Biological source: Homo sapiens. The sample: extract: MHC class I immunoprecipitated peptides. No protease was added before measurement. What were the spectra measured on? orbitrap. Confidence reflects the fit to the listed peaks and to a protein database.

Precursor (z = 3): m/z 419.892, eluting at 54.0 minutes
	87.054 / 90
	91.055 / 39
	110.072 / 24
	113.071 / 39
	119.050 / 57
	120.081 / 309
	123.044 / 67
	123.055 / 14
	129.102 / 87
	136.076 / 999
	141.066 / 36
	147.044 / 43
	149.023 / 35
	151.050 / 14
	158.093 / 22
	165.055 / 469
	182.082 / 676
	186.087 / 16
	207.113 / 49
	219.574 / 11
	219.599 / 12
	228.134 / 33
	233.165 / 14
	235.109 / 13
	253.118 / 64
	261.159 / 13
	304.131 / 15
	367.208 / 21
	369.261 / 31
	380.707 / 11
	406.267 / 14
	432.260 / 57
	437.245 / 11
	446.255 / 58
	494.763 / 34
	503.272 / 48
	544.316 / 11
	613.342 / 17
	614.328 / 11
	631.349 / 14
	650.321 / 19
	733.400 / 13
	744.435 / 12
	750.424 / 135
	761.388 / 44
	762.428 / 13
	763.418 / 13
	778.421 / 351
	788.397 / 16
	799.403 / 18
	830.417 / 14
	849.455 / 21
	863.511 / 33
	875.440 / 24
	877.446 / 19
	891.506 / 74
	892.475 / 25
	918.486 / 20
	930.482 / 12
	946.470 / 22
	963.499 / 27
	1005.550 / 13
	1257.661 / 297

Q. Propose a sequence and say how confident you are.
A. KTRGTSFLNAY, probability 99%

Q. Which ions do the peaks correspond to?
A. imm(N) (87.054) | imm(F) (120.081) | imm(Y) (136.076) | internal-NA-CO (158.093) | y1 (182.082) | internal-NA (186.087) | internal-LN (228.134) | internal-FL-CO (233.165) | y2-H2O (235.109) | y2 (253.118) | internal-FL (261.159) | b7-H2O(2+) (380.707) | b8-H2O(2+) (437.245) | b8(2+) (446.255) | b9-NH3(2+) (494.763) | b9(2+) (503.272) | b5 (544.316) | b6-H2O (613.342) | b6-NH3 (614.328) | b6 (631.349) | a7 (750.424) | b7-NH3 (761.388) | b7 (778.421) | a8 (863.511) | b8 (891.506) | b9 (1005.550) | precursor (1257.661)

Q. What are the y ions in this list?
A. y1 and y2.

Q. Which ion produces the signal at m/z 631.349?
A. m/z: 631.349 | Ion: b6 | Description: the first 6 residues (KTRGTS), charge 1+

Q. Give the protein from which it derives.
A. Arylsulfatase K (ARSK, Q6UWY0), residues 64 to 74.